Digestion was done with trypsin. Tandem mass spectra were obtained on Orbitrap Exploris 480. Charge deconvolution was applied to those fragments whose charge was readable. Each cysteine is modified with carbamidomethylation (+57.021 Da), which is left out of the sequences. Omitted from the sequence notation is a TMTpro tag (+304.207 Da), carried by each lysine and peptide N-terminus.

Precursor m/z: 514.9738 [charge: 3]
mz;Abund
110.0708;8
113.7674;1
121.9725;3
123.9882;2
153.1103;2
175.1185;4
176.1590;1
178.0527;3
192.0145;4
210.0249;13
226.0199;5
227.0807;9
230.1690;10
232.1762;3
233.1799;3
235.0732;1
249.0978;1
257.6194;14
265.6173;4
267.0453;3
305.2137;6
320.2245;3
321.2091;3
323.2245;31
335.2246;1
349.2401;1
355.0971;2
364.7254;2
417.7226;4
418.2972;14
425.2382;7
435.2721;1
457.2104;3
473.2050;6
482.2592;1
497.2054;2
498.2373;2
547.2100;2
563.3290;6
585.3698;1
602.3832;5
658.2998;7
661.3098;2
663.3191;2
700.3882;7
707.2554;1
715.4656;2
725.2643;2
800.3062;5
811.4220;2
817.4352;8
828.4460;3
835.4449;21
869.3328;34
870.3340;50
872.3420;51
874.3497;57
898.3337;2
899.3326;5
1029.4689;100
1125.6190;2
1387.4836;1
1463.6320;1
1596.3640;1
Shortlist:
- LPSLQHQFLR (prob. 90%)
Calculated mass: 1541.9003 Da | Mass error: -0.5 ppm | Bond coverage: 7 of 9
Peak annotations: 110.0708: imm(H); 175.1185: y1; 305.2137: cleaved tag; 418.2972: b1; 435.2721: y3; 563.3290: y4; 602.3832: b3; 700.3882: y5; 715.4656: b4; 811.4220: y6-NH3; 828.4460: y6; 1125.6190: y9